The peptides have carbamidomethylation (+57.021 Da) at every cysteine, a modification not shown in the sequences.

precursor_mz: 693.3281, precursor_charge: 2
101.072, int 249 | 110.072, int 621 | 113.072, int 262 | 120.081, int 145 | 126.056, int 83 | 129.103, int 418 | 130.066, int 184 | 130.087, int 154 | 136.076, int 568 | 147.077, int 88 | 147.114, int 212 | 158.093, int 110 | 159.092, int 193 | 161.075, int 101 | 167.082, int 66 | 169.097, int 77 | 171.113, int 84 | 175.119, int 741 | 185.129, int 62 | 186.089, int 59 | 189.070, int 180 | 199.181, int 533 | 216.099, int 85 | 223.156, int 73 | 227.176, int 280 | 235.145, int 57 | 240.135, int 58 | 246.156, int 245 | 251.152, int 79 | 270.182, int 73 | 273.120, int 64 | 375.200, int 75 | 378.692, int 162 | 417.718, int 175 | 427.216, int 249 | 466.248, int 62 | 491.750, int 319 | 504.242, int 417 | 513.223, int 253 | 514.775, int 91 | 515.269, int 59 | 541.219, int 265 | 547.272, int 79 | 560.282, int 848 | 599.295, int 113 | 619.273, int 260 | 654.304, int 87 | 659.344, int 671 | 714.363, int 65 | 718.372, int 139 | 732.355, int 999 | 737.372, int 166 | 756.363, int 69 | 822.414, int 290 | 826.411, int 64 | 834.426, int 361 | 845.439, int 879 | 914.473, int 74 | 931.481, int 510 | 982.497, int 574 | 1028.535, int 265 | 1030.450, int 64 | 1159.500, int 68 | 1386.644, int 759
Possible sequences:
1) GMSQHILDEAER - 99%
Modified residues: none
Calculated monoisotopic mass: 1384.6405 Da
Intensity explained: 40%
Bonds covered: 8 of 11
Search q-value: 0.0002
From protein: CCT-beta (Tb11.42.0003, Q386W9)
Position in protein: 376-387
Taxon: Trypanosoma brucei
Measured neutral mass: 1384.642 Da
Peak assignments:
101.072, int 249 immonium Q | 110.072, int 621 immonium H | 113.072, int 262 n/a | 120.081, int 145 n/a | 126.056, int 83 n/a | 129.103, int 418 n/a | 130.066, int 184 n/a | 130.087, int 154 n/a | 136.076, int 568 n/a | 147.077, int 88 n/a | 147.114, int 212 n/a | 158.093, int 110 y1-NH3 | 159.092, int 193 n/a | 161.075, int 101 a2 | 167.082, int 66 n/a | 169.097, int 77 n/a | 171.113, int 84 n/a | 175.119, int 741 y1 | 185.129, int 62 n/a | 186.089, int 59 n/a | 189.070, int 180 b2 | 199.181, int 533 n/a | 216.099, int 85 n/a | 223.156, int 73 n/a | 227.176, int 280 n/a | 235.145, int 57 n/a | 240.135, int 58 n/a | 246.156, int 245 n/a | 251.152, int 79 n/a | 270.182, int 73 n/a | 273.120, int 64 n/a | 375.200, int 75 y3 | 378.692, int 162 n/a | 417.718, int 175 n/a | 427.216, int 249 n/a | 466.248, int 62 n/a | 491.750, int 319 y8(2+) | 504.242, int 417 y4 | 513.223, int 253 a5 | 514.775, int 91 n/a | 515.269, int 59 n/a | 541.219, int 265 b5 | 547.272, int 79 y9-NH3(2+) | 560.282, int 848 n/a | 599.295, int 113 y10(2+) | 619.273, int 260 y5 | 654.304, int 87 b6 | 659.344, int 671 n/a | 714.363, int 65 n/a | 718.372, int 139 n/a | 732.355, int 999 y6 | 737.372, int 166 n/a | 756.363, int 69 n/a | 822.414, int 290 n/a | 826.411, int 64 n/a | 834.426, int 361 n/a | 845.439, int 879 y7 | 914.473, int 74 n/a | 931.481, int 510 n/a | 982.497, int 574 y8 | 1028.535, int 265 n/a | 1030.450, int 64 n/a | 1159.500, int 68 n/a | 1386.644, int 759 n/a

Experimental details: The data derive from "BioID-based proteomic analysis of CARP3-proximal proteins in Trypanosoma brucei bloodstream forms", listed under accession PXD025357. Source species: Trypanosoma brucei. Experimental condition: material: cells; time: bloodstream form. Digestion enzyme: trypsin. Acquisition instrument: Q Exactive. Multiply charged fragments may be listed at their singly charged m/z, since the data were charge-deconvoluted.